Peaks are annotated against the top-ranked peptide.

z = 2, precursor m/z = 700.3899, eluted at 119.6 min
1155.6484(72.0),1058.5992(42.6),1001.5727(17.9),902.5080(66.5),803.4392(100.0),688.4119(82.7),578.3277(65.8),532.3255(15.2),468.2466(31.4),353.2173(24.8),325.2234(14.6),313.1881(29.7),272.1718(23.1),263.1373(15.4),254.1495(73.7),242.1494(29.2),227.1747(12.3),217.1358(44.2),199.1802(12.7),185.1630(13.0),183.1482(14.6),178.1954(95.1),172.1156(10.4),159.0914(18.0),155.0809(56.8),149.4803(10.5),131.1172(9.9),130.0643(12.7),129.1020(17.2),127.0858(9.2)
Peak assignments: PG-CO internal = 127.0858, PG internal = 155.0809, a2 = 217.1358, PGV internal = 254.1495, y2 = 272.1718, PGVV internal = 353.2173, PGVVD internal = 468.2466, y4 = 532.3255, y11(2+) = 578.3277, y6 = 688.4119, y7 = 803.4392, y8 = 902.5080, y9 = 1001.5727, y10 = 1058.5992, y11 = 1155.6484
Peptide: MIPGVVDGVFLPR (confidence 0.99)
Formula: C65H106N16O16S | Calculated mass: 1398.7693 Da | Precursor mass error: -2.9 ppm | Share of listed intensity explained: 70% | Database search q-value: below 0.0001 | Organism: Homo sapiens | Measured neutral mass: 1398.765 Da

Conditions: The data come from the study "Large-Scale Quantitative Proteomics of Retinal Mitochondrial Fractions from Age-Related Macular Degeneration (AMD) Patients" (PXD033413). The sample was taken from Homo sapiens. Sample conditions: material: retinal pigment epithelium, organelle-enriched fraction; clinical group: early AMD (Minnesota Grading System stage 2). Protease: trypsin. Instrument for these spectra: Orbitrap Fusion Lumos.